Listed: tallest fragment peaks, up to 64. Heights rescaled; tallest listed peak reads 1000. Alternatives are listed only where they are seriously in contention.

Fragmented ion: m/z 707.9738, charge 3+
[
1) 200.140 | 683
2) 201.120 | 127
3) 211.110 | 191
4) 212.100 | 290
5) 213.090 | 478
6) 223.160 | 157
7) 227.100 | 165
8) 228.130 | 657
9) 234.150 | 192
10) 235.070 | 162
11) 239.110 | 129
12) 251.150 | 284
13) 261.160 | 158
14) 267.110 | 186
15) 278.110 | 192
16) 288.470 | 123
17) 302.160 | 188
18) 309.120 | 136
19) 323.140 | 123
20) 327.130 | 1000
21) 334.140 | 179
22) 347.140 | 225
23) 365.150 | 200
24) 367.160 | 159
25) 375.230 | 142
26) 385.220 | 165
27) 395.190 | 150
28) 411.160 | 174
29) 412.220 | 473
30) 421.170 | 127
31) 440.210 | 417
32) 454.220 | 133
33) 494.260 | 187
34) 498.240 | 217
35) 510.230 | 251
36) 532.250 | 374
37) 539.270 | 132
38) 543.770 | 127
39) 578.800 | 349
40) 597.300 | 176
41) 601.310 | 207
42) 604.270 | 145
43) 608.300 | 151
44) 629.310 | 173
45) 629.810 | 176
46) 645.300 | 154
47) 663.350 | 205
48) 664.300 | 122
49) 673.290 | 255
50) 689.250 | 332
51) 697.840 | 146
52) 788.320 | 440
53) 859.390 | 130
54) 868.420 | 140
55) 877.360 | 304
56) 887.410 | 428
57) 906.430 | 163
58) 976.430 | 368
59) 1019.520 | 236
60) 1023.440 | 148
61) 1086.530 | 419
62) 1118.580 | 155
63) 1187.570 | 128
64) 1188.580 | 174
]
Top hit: VQSESSSQDSLDAFMSEM(+15.99)K, 0.45 / VQSESSSQDSLDAFM(+15.99)SEMK, 0.10
Positional isomers that this scan does not fully resolve.
Measured neutral mass: 2120.900 Da
Interpreted peaks for the first candidate:
a2 200.140
b2-NH3 211.110
y3++ 212.100
b2 228.130
y4 510.230
y6 788.320

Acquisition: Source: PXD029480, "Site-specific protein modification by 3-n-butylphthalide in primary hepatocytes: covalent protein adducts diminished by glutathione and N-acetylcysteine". The sample analysed here came from Rattus norvegicus. For digestion, trypsin was used. Source instrument: Q Exactive HF-X.